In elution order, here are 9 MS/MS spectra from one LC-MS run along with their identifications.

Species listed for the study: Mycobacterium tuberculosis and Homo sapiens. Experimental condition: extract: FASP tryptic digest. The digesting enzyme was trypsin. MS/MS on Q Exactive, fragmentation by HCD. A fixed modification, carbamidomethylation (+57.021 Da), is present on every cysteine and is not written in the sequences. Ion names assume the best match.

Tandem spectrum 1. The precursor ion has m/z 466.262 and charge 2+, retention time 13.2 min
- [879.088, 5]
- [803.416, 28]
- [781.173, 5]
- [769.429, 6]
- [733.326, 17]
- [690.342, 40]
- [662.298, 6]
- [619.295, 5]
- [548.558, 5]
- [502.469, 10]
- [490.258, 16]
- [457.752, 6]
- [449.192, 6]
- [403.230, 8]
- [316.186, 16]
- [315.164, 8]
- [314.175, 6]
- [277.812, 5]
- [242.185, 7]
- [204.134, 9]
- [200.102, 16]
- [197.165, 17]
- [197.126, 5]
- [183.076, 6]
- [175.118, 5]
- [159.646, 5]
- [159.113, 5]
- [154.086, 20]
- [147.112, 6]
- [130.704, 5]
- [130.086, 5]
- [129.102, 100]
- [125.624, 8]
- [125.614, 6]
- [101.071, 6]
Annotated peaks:
- immonium Q, 101.071
- y1-H2O, 129.102
- y1-NH3, 130.086
- y1, 147.112
- y2, 204.134
- b2, 242.185
- y3-NH3, 315.164
- y4, 403.230
- p-NH3++, 457.752
- y5, 490.258
- y6, 619.295
- y7, 690.342
- y8, 803.416
Proposed peptides:
#1 KLAESAQGK (99%)
Modifications: none
Chemical formula: C39H70N12O14
Backbone bonds with an ion: 7 of 8
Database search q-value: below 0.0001
Neutral mass: 930.509 Da

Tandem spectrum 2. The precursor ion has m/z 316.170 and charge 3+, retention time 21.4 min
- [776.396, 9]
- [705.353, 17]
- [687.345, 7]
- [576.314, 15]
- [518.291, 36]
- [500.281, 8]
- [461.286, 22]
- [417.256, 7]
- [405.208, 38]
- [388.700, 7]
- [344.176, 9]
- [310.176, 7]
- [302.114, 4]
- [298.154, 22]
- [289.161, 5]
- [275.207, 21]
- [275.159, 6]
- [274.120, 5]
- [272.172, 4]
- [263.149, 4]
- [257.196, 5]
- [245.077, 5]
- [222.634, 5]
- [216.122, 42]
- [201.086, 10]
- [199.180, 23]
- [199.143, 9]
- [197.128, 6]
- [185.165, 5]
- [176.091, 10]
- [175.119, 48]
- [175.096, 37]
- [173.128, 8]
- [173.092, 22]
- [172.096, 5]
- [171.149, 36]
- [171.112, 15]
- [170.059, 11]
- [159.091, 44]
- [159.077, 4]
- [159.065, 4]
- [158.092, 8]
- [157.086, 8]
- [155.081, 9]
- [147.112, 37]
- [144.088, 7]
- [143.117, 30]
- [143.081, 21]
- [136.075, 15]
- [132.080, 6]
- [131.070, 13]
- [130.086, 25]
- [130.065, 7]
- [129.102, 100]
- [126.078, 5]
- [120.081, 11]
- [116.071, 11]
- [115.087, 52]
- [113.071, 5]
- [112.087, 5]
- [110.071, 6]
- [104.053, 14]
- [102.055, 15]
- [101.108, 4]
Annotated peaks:
- immonium K, 101.108
- immonium E, 102.055
- y1-H2O, 129.102
- y1-NH3, 130.086
- a2, 143.117
- y1, 147.112
- immonium W, 159.091
- b2, 171.112
- y3-NH3++, 222.634
- y2-H2O, 257.196
- y2, 275.207
- y5-H2O++, 344.176
- y6++, 388.700
- y3, 461.286
- y4, 576.314
- y5-H2O, 687.345
- y5, 705.353
- y6, 776.396
Proposed peptides:
#1 VAAEDWKK (99%)
Modifications: none
Chemical formula: C43H67N11O13
Backbone bonds with an ion: 6 of 7
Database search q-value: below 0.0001
Neutral mass: 945.488 Da

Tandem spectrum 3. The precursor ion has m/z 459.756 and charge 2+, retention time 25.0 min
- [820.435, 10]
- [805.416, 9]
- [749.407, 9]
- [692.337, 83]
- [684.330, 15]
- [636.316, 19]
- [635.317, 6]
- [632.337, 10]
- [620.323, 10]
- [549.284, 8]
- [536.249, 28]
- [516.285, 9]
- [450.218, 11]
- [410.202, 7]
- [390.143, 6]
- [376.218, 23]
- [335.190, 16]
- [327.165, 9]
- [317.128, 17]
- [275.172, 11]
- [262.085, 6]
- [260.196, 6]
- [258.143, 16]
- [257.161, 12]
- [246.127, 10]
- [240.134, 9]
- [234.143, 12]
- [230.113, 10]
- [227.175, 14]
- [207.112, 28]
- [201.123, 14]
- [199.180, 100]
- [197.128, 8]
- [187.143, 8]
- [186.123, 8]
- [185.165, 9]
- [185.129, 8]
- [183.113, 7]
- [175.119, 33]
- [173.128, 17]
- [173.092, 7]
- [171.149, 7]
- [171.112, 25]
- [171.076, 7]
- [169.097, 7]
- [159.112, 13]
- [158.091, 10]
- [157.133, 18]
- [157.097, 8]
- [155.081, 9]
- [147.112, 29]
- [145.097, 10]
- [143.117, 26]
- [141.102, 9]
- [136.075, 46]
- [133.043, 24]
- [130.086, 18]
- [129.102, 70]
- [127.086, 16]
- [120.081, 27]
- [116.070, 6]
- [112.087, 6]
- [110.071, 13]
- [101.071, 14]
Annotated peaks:
- immonium Q, 101.071
- y1-H2O, 129.102
- y1-NH3, 130.086
- immonium C(cam), 133.043
- y1, 147.112
- a2, 199.180
- b2, 227.175
- y2-H2O, 257.161
- y2-NH3, 258.143
- y2, 275.172
- int GVC, 317.128
- y3, 376.218
- int CTQ, 390.143
- y4, 536.249
- y5, 635.317
- y6, 692.337
- y7, 805.416
Proposed peptides:
#1 LIGVCTQK (99%)
Modifications: only the fixed ones
Chemical formula: C39H71N11O12S
Backbone bonds with an ion: 7 of 7
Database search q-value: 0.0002
Neutral mass: 917.497 Da

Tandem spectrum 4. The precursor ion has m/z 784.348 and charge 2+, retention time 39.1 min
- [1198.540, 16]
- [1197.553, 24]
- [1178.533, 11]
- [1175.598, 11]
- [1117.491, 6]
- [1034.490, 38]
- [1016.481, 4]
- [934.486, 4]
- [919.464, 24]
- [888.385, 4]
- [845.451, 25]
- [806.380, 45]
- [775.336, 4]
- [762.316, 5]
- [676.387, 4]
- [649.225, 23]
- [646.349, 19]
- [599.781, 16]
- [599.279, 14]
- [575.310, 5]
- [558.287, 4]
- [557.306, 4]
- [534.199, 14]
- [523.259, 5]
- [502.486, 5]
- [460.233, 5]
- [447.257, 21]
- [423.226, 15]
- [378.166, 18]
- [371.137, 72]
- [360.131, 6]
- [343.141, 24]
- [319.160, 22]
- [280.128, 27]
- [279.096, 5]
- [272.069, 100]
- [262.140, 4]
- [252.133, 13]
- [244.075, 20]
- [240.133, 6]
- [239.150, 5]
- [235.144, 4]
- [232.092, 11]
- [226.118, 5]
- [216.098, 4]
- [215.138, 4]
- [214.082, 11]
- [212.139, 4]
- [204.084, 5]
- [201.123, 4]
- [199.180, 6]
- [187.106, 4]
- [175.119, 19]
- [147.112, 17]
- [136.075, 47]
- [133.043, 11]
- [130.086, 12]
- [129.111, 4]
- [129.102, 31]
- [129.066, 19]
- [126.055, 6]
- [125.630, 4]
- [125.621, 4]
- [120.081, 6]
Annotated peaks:
- y1-H2O, 129.102
- y1-NH3, 130.086
- immonium C(cam), 133.043
- immonium Y, 136.075
- y1, 147.112
- a2, 244.075
- y2, 262.140
- b2, 272.069
- int YD, 279.096
- y3, 319.160
- a3, 343.141
- int CAQ, 360.131
- b3, 371.137
- int VYD, 378.166
- y4, 447.257
- y8++, 460.233
- b4, 534.199
- y5-H2O, 557.306
- y5-NH3, 558.287
- y5, 575.310
- y10++, 599.279
- y10++ 13C, 599.781
- y6, 646.349
- b5, 649.225
- b6, 762.316
- p-H2O++, 775.336
- y7, 806.380
- y8, 919.464
- y9-H2O, 1016.481
- y9, 1034.490
- y10, 1197.553
Proposed peptides:
#1 [-17.0265]-QCVYDLCAQKGDK (99%)
Modifications: cyclisation to pyroglutamate on the N-terminus
Chemical formula: C65H102N18O23S2
Backbone bonds with an ion: 11 of 12
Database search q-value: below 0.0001
Neutral mass: 1566.681 Da

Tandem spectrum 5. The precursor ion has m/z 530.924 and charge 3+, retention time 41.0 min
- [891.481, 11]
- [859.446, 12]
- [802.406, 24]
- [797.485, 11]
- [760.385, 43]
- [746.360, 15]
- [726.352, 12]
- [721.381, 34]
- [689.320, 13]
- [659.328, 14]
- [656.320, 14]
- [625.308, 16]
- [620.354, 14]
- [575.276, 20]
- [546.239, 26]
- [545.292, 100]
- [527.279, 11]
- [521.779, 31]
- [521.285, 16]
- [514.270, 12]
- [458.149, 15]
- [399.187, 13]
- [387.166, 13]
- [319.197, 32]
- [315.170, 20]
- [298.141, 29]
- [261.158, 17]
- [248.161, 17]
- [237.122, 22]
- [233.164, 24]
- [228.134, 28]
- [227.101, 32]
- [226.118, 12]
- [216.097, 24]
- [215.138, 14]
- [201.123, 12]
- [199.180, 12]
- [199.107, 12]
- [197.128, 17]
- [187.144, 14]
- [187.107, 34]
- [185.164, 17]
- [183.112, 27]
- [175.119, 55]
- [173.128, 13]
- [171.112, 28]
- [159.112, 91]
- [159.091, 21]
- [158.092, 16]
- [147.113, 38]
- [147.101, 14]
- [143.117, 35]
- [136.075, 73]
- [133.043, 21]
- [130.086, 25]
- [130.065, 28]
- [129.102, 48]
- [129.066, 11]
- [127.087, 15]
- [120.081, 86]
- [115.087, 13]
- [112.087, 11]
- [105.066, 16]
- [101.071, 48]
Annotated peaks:
- immonium Q, 101.071
- y1-H2O, 129.102
- y1-NH3, 130.086
- immonium C(cam), 133.043
- y1, 147.113
- immonium W, 159.091
- a2, 159.112
- b2, 187.107
- y2, 248.161
- b3-NH3, 298.141
- b3, 315.170
- y3, 319.197
- int PEAT, 399.187
- y5-H2O, 527.279
- y5, 545.292
- y6-NH3, 656.320
- y7, 760.385
- y8, 859.446
Proposed peptides:
#1 SVQWCAVSQPEATK (99%)
Modifications: only the fixed ones
Chemical formula: C68H107N19O23S
Backbone bonds with an ion: 8 of 13
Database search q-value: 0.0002
Neutral mass: 1589.750 Da

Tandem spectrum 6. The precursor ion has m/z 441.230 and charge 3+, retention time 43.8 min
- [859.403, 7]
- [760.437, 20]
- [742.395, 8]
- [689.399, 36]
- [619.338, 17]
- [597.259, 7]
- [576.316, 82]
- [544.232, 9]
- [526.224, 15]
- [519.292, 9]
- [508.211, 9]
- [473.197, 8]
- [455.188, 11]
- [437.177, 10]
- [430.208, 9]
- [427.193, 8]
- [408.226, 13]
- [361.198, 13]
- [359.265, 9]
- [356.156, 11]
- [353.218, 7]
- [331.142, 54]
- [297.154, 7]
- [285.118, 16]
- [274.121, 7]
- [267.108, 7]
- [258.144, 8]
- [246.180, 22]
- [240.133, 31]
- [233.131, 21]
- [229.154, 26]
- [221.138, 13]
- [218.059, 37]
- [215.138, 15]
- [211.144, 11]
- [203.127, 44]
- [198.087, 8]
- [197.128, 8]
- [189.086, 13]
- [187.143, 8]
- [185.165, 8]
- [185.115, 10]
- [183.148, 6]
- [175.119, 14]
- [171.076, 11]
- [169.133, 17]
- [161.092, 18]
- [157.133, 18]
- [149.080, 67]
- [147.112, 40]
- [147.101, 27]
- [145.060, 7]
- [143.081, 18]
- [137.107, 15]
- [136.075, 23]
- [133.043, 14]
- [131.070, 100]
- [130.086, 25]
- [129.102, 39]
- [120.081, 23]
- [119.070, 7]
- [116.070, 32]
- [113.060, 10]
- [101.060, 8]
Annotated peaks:
- y1-H2O, 129.102
- y1-NH3, 130.086
- immonium C(cam), 133.043
- y1, 147.112
- a2, 161.092
- b2-H2O, 171.076
- b2, 189.086
- y2-NH3, 229.154
- y2, 246.180
- int LGC, 331.142
- y3, 359.265
- int GCLV, 430.208
- b6-H2O, 473.197
- y4, 519.292
- b7-H2O, 544.232
- y5, 576.316
- y6, 689.399
- y7, 760.437
Proposed peptides:
#1 STSGGTAALGCLVK (99%)
Modifications: only the fixed ones
Chemical formula: C54H96N16O20S
Backbone bonds with an ion: 8 of 13
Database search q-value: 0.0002
Neutral mass: 1320.668 Da

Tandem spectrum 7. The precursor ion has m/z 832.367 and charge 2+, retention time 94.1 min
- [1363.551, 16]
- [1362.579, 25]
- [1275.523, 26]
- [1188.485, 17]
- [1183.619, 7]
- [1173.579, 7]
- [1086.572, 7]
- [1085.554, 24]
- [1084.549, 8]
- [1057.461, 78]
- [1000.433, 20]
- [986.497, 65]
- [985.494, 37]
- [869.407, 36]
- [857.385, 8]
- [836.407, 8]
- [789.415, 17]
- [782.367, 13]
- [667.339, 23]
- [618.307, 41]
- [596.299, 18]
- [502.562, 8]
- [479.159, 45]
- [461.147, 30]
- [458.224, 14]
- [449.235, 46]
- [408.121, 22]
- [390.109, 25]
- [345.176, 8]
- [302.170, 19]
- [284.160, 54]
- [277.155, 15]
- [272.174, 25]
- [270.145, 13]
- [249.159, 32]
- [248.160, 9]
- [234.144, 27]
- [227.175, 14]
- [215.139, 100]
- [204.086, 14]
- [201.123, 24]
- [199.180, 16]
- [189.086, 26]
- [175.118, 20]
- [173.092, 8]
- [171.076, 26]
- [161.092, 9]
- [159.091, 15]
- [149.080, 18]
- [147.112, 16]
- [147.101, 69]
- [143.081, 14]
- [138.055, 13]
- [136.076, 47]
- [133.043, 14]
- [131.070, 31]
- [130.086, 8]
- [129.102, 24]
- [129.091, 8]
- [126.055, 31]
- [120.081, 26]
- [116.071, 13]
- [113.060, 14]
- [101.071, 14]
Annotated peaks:
- immonium Q, 101.071
- immonium F, 120.081
- y1-H2O, 129.102
- y1-NH3, 130.086
- y1, 147.112
- a2, 161.092
- b2-H2O, 171.076
- b2, 189.086
- y2, 234.144
- b3-H2O, 284.160
- b3, 302.170
- y3-NH3, 345.176
- y4, 449.235
- b5-H2O, 458.224
- y5, 596.299
- y6, 667.339
- y7, 782.367
- y8, 869.407
- y9, 1000.433
- y10, 1057.461
- y11, 1188.485
- y12, 1275.523
- y13, 1362.579
Proposed peptides:
#1 STLSSMGMSDAFSQSK (99%)
Modifications: none
Chemical formula: C67H110N18O27S2
Backbone bonds with an ion: 13 of 15
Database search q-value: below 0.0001
Neutral mass: 1662.719 Da

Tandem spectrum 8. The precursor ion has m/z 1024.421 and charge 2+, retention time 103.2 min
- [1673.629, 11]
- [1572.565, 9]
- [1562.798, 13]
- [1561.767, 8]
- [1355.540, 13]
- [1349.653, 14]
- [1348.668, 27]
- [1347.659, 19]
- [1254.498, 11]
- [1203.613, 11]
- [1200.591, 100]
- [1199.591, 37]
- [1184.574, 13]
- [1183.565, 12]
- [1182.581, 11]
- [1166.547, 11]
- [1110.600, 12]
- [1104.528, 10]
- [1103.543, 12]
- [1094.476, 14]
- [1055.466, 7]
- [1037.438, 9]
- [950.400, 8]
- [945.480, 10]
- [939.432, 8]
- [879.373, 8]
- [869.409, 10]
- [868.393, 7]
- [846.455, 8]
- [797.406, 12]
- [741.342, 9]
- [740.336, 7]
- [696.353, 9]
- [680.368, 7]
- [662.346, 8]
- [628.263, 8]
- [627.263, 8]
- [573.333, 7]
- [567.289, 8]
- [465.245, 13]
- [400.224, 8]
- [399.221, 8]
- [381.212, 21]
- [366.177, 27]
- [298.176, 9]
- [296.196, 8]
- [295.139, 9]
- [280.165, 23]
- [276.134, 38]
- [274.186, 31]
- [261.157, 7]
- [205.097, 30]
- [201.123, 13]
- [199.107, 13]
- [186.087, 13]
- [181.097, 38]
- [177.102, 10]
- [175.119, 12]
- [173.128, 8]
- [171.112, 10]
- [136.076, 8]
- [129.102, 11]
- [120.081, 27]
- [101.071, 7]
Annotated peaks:
- immonium F, 120.081
- y1, 175.119
- a2, 177.102
- b2, 205.097
- y2, 274.186
- b3, 276.134
- y7, 879.373
- y8, 950.400
- y9, 1037.438
- y10, 1094.476
- y11, 1254.498
- y12, 1355.540
- y15, 1673.629
Proposed peptides:
#1 GFAVTGCTCGSACGSWDVR (99%)
Modifications: only the fixed ones
Chemical formula: C83H126N26O29S3
Backbone bonds with an ion: 11 of 18
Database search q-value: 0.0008
Neutral mass: 2046.827 Da

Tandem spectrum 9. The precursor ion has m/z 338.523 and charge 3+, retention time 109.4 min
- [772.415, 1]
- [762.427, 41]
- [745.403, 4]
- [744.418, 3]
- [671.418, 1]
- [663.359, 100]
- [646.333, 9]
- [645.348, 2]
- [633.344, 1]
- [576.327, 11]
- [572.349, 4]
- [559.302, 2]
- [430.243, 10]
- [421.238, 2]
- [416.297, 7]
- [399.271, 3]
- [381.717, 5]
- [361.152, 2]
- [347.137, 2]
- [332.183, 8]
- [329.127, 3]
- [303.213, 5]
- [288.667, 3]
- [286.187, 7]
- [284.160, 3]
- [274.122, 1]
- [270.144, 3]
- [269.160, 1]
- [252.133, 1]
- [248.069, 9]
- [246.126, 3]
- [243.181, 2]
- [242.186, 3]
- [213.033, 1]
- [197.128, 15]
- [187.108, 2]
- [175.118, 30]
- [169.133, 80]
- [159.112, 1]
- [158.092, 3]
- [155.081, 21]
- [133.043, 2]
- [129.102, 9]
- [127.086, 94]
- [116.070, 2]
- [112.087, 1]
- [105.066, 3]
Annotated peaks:
- immonium R-NH3, 112.087
- a2, 127.086
- immonium C(cam), 133.043
- b2, 155.081
- y1-NH3, 158.092
- int VS-CO, 159.112
- int PV-CO, 169.133
- y1, 175.118
- int VS, 187.108
- int PV, 197.128
- int IK, 242.186
- int CI-CO, 246.126
- int SC, 248.069
- b3, 252.133
- int CI, 274.122
- int PVS, 284.160
- y2-NH3, 286.187
- y4++, 288.667
- y2, 303.213
- int VSC-H2O, 329.127
- y5++, 332.183
- int VSC, 347.137
- int SCI, 361.152
- y6++, 381.717
- y3-NH3, 399.271
- y3, 416.297
- y7-H2O++, 421.238
- y7++, 430.243
- y4-NH3, 559.302
- y4, 576.327
- y5-H2O, 645.348
- y5-NH3, 646.333
- y5, 663.359
- y6-H2O, 744.418
- y6-NH3, 745.403
- y6, 762.427
Proposed peptides:
#1 GPPVSCIKR (99%)
Modifications: only the fixed ones
Chemical formula: C43H76N14O12S
Backbone bonds with an ion: 7 of 8
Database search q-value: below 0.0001
Neutral mass: 1012.547 Da